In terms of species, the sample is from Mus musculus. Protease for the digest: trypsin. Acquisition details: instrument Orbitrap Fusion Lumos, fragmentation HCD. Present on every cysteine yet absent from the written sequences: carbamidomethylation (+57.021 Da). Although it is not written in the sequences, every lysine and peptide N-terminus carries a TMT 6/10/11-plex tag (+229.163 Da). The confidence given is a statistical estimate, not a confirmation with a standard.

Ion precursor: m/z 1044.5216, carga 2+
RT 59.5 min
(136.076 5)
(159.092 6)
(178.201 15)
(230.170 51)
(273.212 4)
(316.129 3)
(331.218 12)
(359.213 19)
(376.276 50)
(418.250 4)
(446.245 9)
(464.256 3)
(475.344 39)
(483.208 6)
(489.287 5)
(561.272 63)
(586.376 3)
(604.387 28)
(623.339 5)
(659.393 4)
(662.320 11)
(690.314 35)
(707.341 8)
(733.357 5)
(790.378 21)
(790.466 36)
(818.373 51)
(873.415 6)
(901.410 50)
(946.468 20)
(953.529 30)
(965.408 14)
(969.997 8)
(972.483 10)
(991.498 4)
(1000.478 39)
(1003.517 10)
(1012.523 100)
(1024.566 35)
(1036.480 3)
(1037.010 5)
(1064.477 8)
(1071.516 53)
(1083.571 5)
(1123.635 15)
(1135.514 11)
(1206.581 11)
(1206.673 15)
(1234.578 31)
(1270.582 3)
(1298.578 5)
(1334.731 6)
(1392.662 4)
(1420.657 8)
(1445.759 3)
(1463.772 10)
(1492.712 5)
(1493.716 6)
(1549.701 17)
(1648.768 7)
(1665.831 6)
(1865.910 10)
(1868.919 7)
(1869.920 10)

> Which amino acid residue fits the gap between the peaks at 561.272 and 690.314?
Spacing 129.042 -> glutamate (E), residue mass 129.043.

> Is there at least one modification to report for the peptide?
Yes, the peptide carries oxidation on M6.

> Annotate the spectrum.
Y immonium 136.076; W immonium 159.092; intact tag 230.170; internal WE 316.129; a1 331.218; b1 359.213; y1 376.276; a2 418.250; b2 446.245; y2 475.344; b3 561.272; y3-H2O 586.376; y3 604.387; a4 662.320; b4 690.314; a5 790.378; y4 790.466; b5 818.373; b6-CH4SO 901.410; y5 953.529; b6 965.408; b7-CH4SO 1000.478; prec-CH4SO++ 1012.523; y6 1024.566; a7 1036.480; b7 1064.477; b8-CH4SO 1071.516; y7 1123.635; b8 1135.514; y8-CH4SO 1206.673; b9-CH4SO 1234.578; a9 1270.582; b9 1298.578; y9-CH4SO 1334.731; b10-CH4SO 1420.657; y10-CH4SO 1463.772; b11-CH4SO 1549.701; b12-CH4SO 1648.768; y12-CH4SO 1665.831

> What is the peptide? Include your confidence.
* ESDEQM[Oxidation]VAYWEVK (0.99)

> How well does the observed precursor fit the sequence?
The theoretical m/z is 1044.5216, which gives an error of 0.0 ppm.